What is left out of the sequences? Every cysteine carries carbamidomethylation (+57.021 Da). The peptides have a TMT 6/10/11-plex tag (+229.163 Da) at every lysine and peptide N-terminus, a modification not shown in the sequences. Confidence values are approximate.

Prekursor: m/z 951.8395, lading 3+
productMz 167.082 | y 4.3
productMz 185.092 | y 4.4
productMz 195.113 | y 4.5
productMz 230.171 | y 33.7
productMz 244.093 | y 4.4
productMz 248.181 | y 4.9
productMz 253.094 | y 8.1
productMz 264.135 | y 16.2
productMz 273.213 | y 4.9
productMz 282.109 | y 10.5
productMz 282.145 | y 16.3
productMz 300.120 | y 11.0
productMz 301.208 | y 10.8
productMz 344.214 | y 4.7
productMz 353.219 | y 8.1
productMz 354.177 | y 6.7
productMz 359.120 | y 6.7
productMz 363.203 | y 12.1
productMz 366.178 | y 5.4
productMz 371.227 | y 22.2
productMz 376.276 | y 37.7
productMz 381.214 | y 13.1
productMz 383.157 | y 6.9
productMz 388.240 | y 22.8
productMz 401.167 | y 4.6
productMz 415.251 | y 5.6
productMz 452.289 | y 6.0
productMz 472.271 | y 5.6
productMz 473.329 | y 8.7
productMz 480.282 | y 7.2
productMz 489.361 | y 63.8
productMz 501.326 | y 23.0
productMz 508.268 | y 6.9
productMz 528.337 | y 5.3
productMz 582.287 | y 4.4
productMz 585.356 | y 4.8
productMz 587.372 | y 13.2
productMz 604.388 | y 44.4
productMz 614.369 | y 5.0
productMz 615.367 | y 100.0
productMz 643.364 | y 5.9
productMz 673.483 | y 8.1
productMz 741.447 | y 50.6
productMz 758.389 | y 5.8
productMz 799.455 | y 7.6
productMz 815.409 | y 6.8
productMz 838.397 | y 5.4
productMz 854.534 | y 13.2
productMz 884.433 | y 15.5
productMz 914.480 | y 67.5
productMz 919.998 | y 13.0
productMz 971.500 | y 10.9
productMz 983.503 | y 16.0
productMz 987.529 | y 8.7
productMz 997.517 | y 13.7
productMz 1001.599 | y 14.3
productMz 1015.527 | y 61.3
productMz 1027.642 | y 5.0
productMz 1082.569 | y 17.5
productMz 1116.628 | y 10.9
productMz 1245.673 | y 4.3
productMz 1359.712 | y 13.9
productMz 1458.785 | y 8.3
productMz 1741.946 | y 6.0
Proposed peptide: ASLNPSDTPPSVVNEDFLHDLK
Confidence: 0.99
PTMs: only the fixed ones
Elemental formula: C121[13C]8H203N29[15N]2O41
Mass error: +0.2 ppm
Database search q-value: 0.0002
From protein: Alkyldihydroxyacetonephosphate synthase, peroxisomal (AGPS, O00116)
Protein's organism: Homo sapiens
Observed mass: 2852.497 Da
Residues the ladder does not order: P5-S6, P10-V12
Assignments:
* 167.082 = int(PS-H2O)
* 185.092 = int(PS)
* 195.113 = int(PP)
* 230.171 = whole tag
* 244.093 = int(NE)
* 253.094 = int(HD)
* 264.135 = int(PPS-H2O)
* 273.213 = a1
* 282.109 = int(PSD-H2O)
* 282.145 = int(PPS)
* 300.120 = int(PSD)
* 301.208 = b1
* 359.120 = int(NED)
* 366.178 = int(LHD)
* 371.227 = y4^2
* 376.276 = y1
* 381.214 = int(PPSV)
* 388.240 = b2
* 401.167 = int(PSDT)
* 473.329 = a3
* 480.282 = int(PPSVV)
* 489.361 = y2
* 501.326 = b3
* 587.372 = a4
* 604.388 = y3
* 615.367 = b4
* 741.447 = y4
* 799.455 = b6
* 854.534 = y5
* 914.480 = b7
* 919.998 = y14^2
* 987.529 = a8
* 997.517 = b8-H2O
* 1001.599 = y6
* 1015.527 = b8
* 1116.628 = y7
* 1245.673 = y8
* 1359.712 = y9
* 1458.785 = y10
* 1741.946 = y13

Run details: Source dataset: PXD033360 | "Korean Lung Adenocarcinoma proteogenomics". Sample organism: Homo sapiens. Experimental condition: material: lung tissue; clinical group: never-smoker lung adenocarcinoma without EGFR or ALK alteration; extract: tryptic peptides, high-pH reversed-phase fraction, global proteome; fraction: 10. Protease for the digest: trypsin. Spectra were acquired by HCD fragmentation; the instrument was Q Exactive.